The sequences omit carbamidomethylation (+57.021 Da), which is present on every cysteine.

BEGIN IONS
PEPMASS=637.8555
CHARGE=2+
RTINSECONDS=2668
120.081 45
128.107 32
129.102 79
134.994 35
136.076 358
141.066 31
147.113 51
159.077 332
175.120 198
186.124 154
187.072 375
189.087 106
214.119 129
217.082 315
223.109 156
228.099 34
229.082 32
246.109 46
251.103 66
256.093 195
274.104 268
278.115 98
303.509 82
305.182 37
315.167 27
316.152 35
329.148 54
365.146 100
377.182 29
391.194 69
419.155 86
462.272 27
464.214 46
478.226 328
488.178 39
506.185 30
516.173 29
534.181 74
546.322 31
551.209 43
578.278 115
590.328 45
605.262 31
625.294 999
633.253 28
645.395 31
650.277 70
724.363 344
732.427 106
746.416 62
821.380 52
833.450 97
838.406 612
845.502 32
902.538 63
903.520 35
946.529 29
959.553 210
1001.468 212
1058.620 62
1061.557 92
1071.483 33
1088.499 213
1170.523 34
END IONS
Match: SEVGGLSVQIASK
Confidence in the match: good
Other possibilities: n/a
PTMs: none
Calculated mass: 1273.6878 Da
Explained intensity: 15%
Cleavages seen: 9 of 12
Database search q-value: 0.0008
Protein: ATP synthase subunit b (atpF, A0ABT6TVM2)
Measured neutral mass: 1273.696 Da
Assignments:
- 147.113: y1 +K
- 305.182: y3 +AS
- 546.322: y5 +QI
- 645.395: y6 +V
- 732.427: y7 +S
- 845.502: y8 +L
- 902.538: y9 +G
- 959.553: y10 +G
- 1058.620: y11 +V
- 217.082: b2 +SE
- 316.152: b3 +V
- 129.102: y1-H2O
- 189.087: a2

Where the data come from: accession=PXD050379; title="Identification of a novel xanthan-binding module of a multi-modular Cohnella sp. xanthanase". The sample analysed here came from Cohnella sp. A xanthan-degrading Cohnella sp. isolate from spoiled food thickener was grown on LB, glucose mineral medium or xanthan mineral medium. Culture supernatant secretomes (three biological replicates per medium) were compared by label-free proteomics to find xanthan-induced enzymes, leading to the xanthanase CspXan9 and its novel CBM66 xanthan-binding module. Recorded for this sample: strain: 56 VKM B-36720; genome: JAZDQE000000000; material: culture supernatant (secretome); extract: in-gel tryptic digest. The sample was digested using trypsin. MS2 spectra: HCD, acquired on Q Exactive HF.